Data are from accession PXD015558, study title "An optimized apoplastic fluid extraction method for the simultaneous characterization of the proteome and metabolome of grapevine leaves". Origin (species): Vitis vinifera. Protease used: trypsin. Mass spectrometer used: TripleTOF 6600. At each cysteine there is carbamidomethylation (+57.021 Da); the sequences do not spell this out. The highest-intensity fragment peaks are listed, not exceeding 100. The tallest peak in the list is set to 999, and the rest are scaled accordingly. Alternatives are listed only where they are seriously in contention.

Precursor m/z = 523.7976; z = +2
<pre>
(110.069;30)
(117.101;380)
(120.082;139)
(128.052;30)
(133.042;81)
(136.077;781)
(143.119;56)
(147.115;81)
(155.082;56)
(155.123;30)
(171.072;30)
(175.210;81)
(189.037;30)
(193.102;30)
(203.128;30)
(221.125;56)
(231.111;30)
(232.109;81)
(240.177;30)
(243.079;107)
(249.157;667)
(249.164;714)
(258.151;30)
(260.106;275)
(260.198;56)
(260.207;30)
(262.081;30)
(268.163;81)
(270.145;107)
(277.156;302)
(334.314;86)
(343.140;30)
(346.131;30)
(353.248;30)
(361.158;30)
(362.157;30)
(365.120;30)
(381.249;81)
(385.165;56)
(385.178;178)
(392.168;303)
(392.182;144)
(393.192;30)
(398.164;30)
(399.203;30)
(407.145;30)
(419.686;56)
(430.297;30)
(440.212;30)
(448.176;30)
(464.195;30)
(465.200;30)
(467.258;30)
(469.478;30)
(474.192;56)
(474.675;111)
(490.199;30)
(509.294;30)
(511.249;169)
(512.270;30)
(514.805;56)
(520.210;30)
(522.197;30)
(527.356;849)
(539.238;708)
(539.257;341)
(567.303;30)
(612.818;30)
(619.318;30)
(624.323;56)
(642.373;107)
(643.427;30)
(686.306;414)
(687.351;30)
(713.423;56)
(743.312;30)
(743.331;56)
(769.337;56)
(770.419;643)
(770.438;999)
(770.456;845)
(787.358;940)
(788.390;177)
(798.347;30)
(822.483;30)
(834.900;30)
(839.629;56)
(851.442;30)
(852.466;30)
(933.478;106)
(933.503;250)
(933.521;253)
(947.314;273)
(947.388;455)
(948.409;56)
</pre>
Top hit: LYGADPGIIK, probability 0.99
Theoretical neutral mass: 1045.5808 Da
Intensity explained: 31%
Bonds covered: 8 of 9
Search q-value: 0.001
Neutral mass: 1045.581 Da
Order not shown by the fragments: G7-I8
Interpreted peaks: 136.08 imm(Y) | 147.12 y1 | 249.16 a2 | 260.20 y2 | 268.16 internal PGI | 277.16 b2 | 381.25 internal PGII | 430.30 y4 | 467.26 y9^2 | 514.81 precursor-H2O^2 | 527.36 y5 | 642.37 y6 | 713.42 y7 | 770.44 y8 | 933.50 y9